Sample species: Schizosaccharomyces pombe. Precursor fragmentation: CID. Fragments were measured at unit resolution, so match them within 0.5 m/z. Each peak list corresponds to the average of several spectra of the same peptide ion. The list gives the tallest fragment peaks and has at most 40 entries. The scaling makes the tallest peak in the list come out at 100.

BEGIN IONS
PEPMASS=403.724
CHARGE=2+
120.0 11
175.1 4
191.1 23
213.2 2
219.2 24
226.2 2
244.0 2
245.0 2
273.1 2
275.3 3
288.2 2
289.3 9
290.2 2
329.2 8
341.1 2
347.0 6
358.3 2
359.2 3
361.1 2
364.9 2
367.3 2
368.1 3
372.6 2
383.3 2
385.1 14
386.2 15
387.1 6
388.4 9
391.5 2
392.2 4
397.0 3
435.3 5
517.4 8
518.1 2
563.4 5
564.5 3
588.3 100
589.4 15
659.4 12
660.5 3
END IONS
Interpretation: FAAELGAK (99%)
Mods: none; Calculated monoisotopic mass: 805.4334 Da; Bond coverage: 6 of 7; Organism: Schizosaccharomyces pombe
Marked peaks: a2+ (191.1), b2+ (219.2), y3+ (275.3), b3+ (290.2), y4+ (388.4), y5+ (517.4), y6+ (588.3), b6+ (589.4), y7+ (659.4)